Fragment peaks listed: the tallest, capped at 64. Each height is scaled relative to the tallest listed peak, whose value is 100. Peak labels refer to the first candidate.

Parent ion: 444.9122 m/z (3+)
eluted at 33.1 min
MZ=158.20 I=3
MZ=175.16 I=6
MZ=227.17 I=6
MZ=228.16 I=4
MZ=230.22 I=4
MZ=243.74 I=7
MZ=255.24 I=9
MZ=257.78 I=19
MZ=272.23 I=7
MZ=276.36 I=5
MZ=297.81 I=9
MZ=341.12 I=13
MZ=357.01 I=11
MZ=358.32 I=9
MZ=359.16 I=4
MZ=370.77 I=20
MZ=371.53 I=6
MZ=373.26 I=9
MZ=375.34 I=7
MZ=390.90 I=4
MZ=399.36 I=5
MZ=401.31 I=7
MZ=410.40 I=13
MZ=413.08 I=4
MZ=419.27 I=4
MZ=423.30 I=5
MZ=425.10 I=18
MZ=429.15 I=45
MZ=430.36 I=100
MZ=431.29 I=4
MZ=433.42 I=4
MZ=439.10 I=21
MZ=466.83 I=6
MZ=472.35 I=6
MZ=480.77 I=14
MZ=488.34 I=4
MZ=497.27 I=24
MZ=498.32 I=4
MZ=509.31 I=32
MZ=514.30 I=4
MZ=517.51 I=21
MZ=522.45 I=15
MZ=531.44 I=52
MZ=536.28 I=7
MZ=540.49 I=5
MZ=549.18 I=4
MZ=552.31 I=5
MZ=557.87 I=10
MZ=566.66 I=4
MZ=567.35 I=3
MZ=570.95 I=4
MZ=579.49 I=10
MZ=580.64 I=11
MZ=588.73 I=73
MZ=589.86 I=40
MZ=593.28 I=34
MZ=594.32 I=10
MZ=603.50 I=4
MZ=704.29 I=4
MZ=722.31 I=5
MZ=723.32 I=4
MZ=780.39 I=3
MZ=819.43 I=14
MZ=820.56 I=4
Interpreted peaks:
y1	175.16
y2-NH3	255.24
b2++	257.78
y2	272.23
b1	358.32
b4++	370.77
y3	373.26
b5++	399.36
y7++	410.40
prec-H2O+++	439.10
b6++	480.77
y8++	488.34
b2-NH3	497.27
b2-NH3 M+1	498.32
b2	514.30
b7-H2O++	522.45
b7++	531.44
y4	536.28
y5	593.28
y5 M+1	594.32
y6	722.31
y7	819.43
y7 M+1	820.56
Suggested sequence: (tmt)-QRPEGYTPR (high, 99%)
Molecular formula: C55[13C]4H94N17[15N]O17 | Calculated monoisotopic mass: 1331.7149 Da | Intensity explained: 37% | Bonds covered: 8 of 8 | Protein's organism: Paratrimastix pyriformis | Precursor neutral mass: 1331.715 Da | Residues the ladder does not order: none

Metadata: Sample from Paratrimastix pyriformis. Recorded for this sample: material: cells; tmt channels: differential centrifugation subcellular fractions (LOPIT). Digestion: trypsin. The measurements used Orbitrap Fusion as the mass spectrometer and CID for fragmentation. MS2 resolution: low (0.5 m/z tolerance).